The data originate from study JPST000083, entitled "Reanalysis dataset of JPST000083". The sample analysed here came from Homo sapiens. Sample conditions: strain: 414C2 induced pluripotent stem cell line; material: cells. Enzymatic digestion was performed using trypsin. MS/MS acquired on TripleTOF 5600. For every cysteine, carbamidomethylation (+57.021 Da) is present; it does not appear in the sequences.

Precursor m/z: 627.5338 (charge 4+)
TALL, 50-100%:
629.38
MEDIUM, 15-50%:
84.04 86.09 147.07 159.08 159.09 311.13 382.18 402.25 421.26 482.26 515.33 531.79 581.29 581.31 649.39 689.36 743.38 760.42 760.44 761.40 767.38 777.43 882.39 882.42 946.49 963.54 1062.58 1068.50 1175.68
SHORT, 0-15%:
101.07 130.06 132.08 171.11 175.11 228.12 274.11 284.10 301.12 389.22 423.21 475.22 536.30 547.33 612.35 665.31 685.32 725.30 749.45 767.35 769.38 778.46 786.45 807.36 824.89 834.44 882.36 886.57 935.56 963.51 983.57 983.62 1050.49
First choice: NGETYNGHLVSCDNWMNINLR (fairly confident, 90%)
PTMs: only the fixed ones
Precursor error: -2.3 ppm
Explained intensity: 28%
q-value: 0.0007
Precursor neutral mass: 2506.106 Da
Residues whose order the peaks leave open: N1-E3, T4-N14, N19-R21
Annotation: 402.25 -> y3; 515.33 -> y4; 629.38 -> y5; 760.42 -> y6; 946.49 -> y7; 301.12 -> b3; 612.35 -> y5-NH3; 743.38 -> y6-NH3; 86.09 -> immonium L/I; 159.09 -> immonium W